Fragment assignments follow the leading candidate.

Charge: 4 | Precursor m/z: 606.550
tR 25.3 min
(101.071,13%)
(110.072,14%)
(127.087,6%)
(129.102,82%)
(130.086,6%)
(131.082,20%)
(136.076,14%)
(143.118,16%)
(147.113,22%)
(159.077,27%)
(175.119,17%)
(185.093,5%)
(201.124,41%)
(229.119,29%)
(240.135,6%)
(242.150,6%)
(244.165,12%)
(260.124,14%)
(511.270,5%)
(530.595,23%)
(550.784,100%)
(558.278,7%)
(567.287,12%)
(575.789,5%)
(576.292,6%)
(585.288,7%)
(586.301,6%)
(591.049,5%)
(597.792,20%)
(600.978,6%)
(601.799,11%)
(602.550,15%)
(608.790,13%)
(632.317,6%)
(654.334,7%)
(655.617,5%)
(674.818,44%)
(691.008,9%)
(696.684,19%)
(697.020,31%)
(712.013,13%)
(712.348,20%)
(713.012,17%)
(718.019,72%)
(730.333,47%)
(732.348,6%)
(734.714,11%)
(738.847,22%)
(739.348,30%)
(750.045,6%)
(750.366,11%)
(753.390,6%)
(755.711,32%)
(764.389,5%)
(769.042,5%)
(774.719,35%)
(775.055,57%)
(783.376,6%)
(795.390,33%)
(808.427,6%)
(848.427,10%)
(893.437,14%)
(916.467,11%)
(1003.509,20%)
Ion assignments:
y1 +K: 147.113
y6: 764.389
y7 +E: 893.437
y8 2+ +K: 511.270
y9 2+ +E: 575.789
y15 3+: 632.317
y17 3+ +QE: 718.019
y18 3+ +I: 755.711
y19 3+ +G: 774.719
b2 +TG: 159.077
y1-H2O: 129.102
y1-NH3: 130.086
a2: 131.082
a3: 244.165
Q immonium: 101.071
y9 2+ M+1: 576.292
y19 3+ M+1: 775.055
Candidates:
1) TGIQEM[Oxidation]REALQEKEEQKTMK 0.90
PTMs: oxidation on M6
Molecular formula: C99H171N29O37S2
Explained intensity: 35%
Source protein: Splicing factor 3B subunit 2 (SF3B2, Q13435)

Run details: Taxon: Homo sapiens. The sample: strain: K562; material: nuclear fraction; extract: total protein; method: nanoLC-MS/MS Q Exactive Plus, data-dependent; fraction: unfractionated. Cleavage enzyme: trypsin. For these spectra the fragmentation method was HCD.